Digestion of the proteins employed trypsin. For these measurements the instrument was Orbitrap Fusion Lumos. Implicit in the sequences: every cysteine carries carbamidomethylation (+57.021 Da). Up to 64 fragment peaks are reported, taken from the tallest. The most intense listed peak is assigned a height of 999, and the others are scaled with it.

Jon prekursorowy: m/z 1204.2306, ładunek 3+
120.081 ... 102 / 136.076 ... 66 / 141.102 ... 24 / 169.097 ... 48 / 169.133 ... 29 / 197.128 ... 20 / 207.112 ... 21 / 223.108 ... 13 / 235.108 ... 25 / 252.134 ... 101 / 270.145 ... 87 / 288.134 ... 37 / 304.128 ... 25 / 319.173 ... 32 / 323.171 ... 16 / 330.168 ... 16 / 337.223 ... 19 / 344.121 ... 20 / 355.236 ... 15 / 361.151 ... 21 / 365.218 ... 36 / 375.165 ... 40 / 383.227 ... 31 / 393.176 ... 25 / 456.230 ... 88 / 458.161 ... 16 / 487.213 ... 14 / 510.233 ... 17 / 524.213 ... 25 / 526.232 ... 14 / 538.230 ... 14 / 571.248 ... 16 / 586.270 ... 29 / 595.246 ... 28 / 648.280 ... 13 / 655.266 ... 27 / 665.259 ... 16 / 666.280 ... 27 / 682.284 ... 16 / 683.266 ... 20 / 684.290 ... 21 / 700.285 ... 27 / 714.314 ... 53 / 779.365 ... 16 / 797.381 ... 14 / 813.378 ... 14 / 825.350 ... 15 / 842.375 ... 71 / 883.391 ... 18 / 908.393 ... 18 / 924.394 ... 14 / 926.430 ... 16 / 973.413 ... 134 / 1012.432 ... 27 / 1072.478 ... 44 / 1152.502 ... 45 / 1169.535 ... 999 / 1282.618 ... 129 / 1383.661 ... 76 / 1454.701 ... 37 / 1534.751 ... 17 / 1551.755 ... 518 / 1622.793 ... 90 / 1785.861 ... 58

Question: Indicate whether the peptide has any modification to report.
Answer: No.

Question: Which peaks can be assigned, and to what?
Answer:
y3	319.17
y4	456.23
y6	714.31
y7	842.38
y8	973.41
y8 2+	487.21
y9	1072.48
y10	1169.54
y11	1282.62
y12	1383.66
y13	1454.70
y14	1551.76
y15	1622.79
y16	1785.86
b4	393.18
b8	797.38
b9	926.43
y7-NH3	825.35
y10-NH3	1152.50
b3-H2O	288.13
b4-H2O	375.17
b5-H2O	538.23
b6-H2O	595.25
b7-H2O	666.28
b8-H2O	779.37
int. AP-CO	141.10
int. AP	169.10
int. PV-CO	169.13
int. PV	197.13
int. SF-CO	207.11
int. SF	235.11
int. PAT-H2O	252.13
int. PAT	270.15
int. ISE	330.17
int. NND	344.12
int. PATL	383.23
int. NNDN	458.16
imm(F)	120.08
imm(Y)	136.08

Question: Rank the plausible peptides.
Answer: ASFSYGALENNDNISEIYAPATLPVMQEEHGSR
P(correct): 0.99

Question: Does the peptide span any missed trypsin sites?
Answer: There are none.

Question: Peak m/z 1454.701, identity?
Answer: The identity of the m/z 1454.701 peak is y13: the last 13 residues (ATLPVMQEEHGSR), charge 1+.

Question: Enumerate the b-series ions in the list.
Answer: b4, b8 and b9.

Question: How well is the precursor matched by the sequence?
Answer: The mass error is +0.5 ppm, as the calculated m/z is 1204.2300.